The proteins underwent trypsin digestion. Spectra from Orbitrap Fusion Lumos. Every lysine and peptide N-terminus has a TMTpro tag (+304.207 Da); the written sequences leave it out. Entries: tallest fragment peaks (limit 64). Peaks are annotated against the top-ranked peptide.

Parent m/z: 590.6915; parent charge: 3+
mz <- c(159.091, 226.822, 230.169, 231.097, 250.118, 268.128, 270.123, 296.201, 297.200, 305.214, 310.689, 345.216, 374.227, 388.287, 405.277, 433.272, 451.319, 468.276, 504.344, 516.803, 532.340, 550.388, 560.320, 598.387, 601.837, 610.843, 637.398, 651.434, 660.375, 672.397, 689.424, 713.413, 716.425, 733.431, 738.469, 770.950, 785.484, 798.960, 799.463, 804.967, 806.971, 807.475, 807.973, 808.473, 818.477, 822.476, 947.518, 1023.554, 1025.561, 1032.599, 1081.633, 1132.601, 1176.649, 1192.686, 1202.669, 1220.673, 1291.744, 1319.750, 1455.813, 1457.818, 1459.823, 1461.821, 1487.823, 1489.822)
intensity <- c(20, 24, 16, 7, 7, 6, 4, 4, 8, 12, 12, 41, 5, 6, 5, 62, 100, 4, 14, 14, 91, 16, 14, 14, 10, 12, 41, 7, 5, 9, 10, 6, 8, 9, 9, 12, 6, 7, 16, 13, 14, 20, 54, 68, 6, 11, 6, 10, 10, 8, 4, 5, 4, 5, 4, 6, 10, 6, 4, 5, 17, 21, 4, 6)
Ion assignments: 451.319 y1+ +K, 550.388 y2+ +V, 651.434 y3+ +T, 738.469 y4+ +S, 1081.633 y7+ +ITE, 689.424 b3+ +RLD, 345.216 b3++, 1032.599 b6+ +ITE, 516.803 b6++, 560.320 b7++ +S, 1220.673 b8+ +T, 610.843 b8++, 1319.750 b9+ +V, 660.375 b9++, 1291.744 y9-H2O+, 672.397 b3-NH3+, 785.484 b4-NH3+, 1202.669 b8-H2O+, 601.837 b8-H2O++, 1192.686 a8+, 305.214 whole tag
Candidates:
1) RLDITESTVK (secure)
Elemental formula: C65[13C]14H138N16[15N]4O24
Calculated monoisotopic mass: 1769.0544 Da
Intensity explained: 31%
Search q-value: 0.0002
Precursor neutral mass: 1769.053 Da